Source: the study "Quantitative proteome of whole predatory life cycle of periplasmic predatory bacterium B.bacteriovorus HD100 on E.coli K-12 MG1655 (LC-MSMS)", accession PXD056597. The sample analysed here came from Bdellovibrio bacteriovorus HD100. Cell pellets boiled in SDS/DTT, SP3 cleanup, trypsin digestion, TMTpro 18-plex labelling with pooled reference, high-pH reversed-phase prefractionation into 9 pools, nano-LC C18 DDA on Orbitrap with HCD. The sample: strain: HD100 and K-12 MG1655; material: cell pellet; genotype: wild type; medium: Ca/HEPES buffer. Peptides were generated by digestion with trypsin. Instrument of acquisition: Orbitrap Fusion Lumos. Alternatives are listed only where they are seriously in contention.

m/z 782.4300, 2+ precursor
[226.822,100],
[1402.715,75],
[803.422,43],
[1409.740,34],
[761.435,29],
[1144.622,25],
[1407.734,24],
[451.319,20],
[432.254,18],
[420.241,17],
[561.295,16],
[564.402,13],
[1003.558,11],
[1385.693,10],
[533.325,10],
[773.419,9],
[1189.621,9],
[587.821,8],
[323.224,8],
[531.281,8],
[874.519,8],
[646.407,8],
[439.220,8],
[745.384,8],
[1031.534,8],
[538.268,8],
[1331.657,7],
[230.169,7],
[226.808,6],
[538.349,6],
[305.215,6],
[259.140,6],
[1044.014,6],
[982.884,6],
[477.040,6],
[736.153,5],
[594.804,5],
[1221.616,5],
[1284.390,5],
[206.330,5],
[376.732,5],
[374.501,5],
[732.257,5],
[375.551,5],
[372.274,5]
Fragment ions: 259.14 -> y2-NH3; 305.22 -> whole tag; 420.24 -> b1; 432.25 -> y4; 533.33 -> b2; 561.30 -> y5; 646.41 -> b3; 761.44 -> b4; 773.42 -> prec-H2O(2+); 803.42 -> y7; 874.52 -> b5; 1003.56 -> b6; 1031.53 -> y9; 1144.62 -> y10; 1189.62 -> b8
Rank 1: [+304.2071]-DLLDLEEGVTR [high]
Monoisotopic mass: 1562.8476 Da
Matched intensity: 35%
Bonds covered: 8 of 10
Protein's organism: Bdellovibrio bacteriovorus
Neutral mass: 1562.845 Da
Residues whose order the peaks leave open: V9-R11